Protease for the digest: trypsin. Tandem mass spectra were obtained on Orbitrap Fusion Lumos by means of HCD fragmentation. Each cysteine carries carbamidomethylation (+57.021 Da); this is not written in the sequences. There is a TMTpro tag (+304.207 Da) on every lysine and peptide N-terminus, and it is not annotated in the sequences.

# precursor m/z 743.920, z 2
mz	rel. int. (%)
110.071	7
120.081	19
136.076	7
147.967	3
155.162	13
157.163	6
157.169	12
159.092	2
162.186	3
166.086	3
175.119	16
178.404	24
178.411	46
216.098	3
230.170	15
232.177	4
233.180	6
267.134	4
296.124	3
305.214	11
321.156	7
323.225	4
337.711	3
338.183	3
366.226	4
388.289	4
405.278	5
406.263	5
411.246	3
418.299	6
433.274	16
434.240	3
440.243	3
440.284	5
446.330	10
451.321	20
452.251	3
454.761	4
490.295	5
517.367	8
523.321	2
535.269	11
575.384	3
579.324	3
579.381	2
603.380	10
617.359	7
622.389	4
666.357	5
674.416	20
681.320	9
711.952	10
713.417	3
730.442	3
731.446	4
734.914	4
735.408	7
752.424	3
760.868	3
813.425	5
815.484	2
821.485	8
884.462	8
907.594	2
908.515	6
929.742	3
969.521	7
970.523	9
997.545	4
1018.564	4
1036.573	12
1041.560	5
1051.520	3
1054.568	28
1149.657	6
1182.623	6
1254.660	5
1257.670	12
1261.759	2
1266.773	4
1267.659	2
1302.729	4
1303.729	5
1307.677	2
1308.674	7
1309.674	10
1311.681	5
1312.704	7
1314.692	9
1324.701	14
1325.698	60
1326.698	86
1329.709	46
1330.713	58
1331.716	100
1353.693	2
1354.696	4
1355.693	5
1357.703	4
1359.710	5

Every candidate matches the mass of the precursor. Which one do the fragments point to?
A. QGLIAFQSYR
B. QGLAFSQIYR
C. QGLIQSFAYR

(B)
b and y ions matched to peaks: 10 for A, 16 for B and 10 for C.

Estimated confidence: 99%
Fragment ions:
imm. F	120.081
imm. Y	136.076
y1	175.119
tag ion	305.214
y2-NH3	321.156
y2	338.183
a1	405.278
b1	433.274
y3-NH3	434.240
b2	490.295
a3	575.384
y4	579.324
b3	603.380
y5	666.357
b4	674.416
parent-H2O²⁺	734.914
parent-NH3²⁺	735.408
y6	813.425
b5	821.485
y7	884.462
b6	908.515
y8	997.545
b7-H2O	1018.564
b7	1036.573
y9	1054.568
b8	1149.657